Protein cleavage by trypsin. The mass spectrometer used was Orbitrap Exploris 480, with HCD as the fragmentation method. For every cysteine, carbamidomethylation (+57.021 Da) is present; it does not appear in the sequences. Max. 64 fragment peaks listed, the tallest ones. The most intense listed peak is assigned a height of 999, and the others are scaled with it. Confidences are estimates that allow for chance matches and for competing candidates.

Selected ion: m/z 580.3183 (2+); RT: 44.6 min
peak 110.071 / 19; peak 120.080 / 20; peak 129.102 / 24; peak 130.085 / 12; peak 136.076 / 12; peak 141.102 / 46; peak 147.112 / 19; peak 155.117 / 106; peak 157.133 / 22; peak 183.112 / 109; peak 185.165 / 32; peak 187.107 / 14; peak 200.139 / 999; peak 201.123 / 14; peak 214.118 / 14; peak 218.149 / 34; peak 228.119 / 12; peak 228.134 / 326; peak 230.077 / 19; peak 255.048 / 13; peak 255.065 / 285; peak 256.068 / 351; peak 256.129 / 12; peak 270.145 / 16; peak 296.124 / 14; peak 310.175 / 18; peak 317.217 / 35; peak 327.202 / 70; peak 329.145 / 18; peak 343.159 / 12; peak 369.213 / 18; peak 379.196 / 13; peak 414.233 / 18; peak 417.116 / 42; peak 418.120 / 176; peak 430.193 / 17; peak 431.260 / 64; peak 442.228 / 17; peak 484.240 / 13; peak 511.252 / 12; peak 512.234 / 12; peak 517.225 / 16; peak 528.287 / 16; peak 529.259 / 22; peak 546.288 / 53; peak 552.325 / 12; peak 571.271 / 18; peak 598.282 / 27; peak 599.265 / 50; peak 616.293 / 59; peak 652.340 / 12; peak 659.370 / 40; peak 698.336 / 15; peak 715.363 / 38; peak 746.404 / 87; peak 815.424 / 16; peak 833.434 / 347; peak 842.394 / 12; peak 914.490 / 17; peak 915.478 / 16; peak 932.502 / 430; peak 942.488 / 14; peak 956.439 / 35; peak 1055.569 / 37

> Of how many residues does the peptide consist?
Residues: 11.

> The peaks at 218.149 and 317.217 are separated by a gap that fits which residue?
The match is valine (V): gap 99.068, residue mass 99.068.

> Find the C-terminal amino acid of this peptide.
Residue: lysine (K).

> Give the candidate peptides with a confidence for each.
NIVSSLDNVAK, 99%

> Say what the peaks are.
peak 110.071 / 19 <?>; peak 120.080 / 20 <?>; peak 129.102 / 24 <y1-H2O>; peak 130.085 / 12 <y1-NH3>; peak 136.076 / 12 <?>; peak 141.102 / 46 <?>; peak 147.112 / 19 <y1>; peak 155.117 / 106 <?>; peak 157.133 / 22 <?>; peak 183.112 / 109 <?>; peak 185.165 / 32 <?>; peak 187.107 / 14 <int VS>; peak 200.139 / 999 <a2>; peak 201.123 / 14 <y2-NH3>; peak 214.118 / 14 <int NV>; peak 218.149 / 34 <y2>; peak 228.119 / 12 <?>; peak 228.134 / 326 <b2>; peak 230.077 / 19 <int DN>; peak 255.048 / 13 <?>; peak 255.065 / 285 <?>; peak 256.068 / 351 <?>; peak 256.129 / 12 <?>; peak 270.145 / 16 <?>; peak 296.124 / 14 <?>; peak 310.175 / 18 <b3-NH3>; peak 317.217 / 35 <y3>; peak 327.202 / 70 <b3>; peak 329.145 / 18 <int DNV>; peak 343.159 / 12 <int LDN>; peak 369.213 / 18 <?>; peak 379.196 / 13 <?>; peak 414.233 / 18 <b4>; peak 417.116 / 42 <?>; peak 418.120 / 176 <?>; peak 430.193 / 17 <int SLDN>; peak 431.260 / 64 <y4>; peak 442.228 / 17 <int LDNV>; peak 484.240 / 13 <b5-NH3>; peak 511.252 / 12 <?>; peak 512.234 / 12 <?>; peak 517.225 / 16 <?>; peak 528.287 / 16 <?>; peak 529.259 / 22 <y5-NH3>; peak 546.288 / 53 <y5>; peak 552.325 / 12 <?>; peak 571.271 / 18 <?>; peak 598.282 / 27 <?>; peak 599.265 / 50 <?>; peak 616.293 / 59 <?>; peak 652.340 / 12 <?>; peak 659.370 / 40 <y6>; peak 698.336 / 15 <?>; peak 715.363 / 38 <?>; peak 746.404 / 87 <y7>; peak 815.424 / 16 <y8-H2O>; peak 833.434 / 347 <y8>; peak 842.394 / 12 <?>; peak 914.490 / 17 <y9-H2O>; peak 915.478 / 16 <y9-NH3>; peak 932.502 / 430 <y9>; peak 942.488 / 14 <b9>; peak 956.439 / 35 <?>; peak 1055.569 / 37 <?>

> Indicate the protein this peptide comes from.
Sucrose-binding protein (SBP, Q04672, Glycine max), residues 456 to 466; number of other genes with the same peptide: 3.

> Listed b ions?
b2, b3, b4 and b9.

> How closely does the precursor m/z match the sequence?
Against the calculated m/z of 580.3195, the error is -2.1 ppm.

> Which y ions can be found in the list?
y1, y2, y3, y4, y5, y6, y7, y8 and y9.